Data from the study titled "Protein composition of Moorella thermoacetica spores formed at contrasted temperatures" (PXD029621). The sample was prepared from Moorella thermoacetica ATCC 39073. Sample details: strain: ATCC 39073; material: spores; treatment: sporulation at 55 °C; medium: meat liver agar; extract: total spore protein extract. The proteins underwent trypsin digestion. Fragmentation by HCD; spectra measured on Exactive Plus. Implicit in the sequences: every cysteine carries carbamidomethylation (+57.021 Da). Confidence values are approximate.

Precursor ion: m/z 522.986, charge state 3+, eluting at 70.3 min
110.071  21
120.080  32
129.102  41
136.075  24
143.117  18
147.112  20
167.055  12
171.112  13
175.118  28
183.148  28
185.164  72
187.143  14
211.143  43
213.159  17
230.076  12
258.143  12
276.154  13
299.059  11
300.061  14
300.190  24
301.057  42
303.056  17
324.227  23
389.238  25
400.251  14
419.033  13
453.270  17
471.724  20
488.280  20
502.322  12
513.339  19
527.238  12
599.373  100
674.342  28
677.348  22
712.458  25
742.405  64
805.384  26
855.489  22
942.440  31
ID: KISAINDLLPLLEK
Chance of being right: 0.99
Calculated monoisotopic mass: 1565.9392 Da
Explained intensity: 42%
Measured neutral mass: 1565.936 Da
Annotation:
* 129.102 = y1-H2O+
* 147.112 = y1+
* 258.143 = y2-H2O+
* 276.154 = y2+
* 300.190 = y5++
* 324.227 = int. LLP
* 389.238 = y3+
* 400.251 = b4+
* 453.270 = int. PLLE
* 502.322 = y4+
* 513.339 = b5+
* 599.373 = y5+
* 712.458 = y6+
* 742.405 = b7+
* 855.489 = b8+